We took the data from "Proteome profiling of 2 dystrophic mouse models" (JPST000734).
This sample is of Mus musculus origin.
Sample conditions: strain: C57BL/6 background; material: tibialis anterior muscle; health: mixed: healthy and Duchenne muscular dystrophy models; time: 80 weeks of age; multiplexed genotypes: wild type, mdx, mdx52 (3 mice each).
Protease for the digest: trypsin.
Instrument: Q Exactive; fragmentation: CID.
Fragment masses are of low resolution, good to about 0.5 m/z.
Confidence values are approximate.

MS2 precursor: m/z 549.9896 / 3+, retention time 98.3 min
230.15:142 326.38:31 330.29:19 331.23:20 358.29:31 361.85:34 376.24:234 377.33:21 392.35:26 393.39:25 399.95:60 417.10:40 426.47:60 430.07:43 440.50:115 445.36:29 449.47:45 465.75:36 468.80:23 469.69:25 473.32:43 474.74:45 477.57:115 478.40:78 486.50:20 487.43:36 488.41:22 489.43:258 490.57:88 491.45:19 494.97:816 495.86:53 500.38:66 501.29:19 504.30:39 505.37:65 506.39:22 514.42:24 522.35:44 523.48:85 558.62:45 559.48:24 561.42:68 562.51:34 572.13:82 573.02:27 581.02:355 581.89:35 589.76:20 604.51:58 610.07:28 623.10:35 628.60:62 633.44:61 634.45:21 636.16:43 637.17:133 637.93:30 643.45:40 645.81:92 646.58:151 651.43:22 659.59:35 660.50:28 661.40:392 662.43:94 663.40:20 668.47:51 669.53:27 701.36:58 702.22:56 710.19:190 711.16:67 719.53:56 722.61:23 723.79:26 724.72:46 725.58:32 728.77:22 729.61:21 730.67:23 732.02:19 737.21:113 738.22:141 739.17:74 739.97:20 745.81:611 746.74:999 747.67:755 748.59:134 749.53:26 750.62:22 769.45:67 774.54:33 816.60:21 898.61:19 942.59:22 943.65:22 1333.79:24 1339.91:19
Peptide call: (tmt)-YK(tmt)ETYEK(tmt), high, 90%
Chemical formula: C68[13C]12H125N12[15N]3O21
Explained intensity: 9%
Bonds covered: 5 of 6
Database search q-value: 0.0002
From protein: Nebulin (Neb, A0A571BF58)
Residues: 5219-5225
Organism: Mus musculus
Neutral mass: 1646.947 Da
Order not shown by the fragments: Y1-K2
Peak annotations:
  376.24 y1
  637.17 b6 2+
  440.50 b3 2+
  572.13 b5 2+
  769.45 y4
  505.37 y2
  668.47 y3
  669.53 y3 M+1
  506.39 y2 M+1
  377.33 y1 M+1
  898.61 y5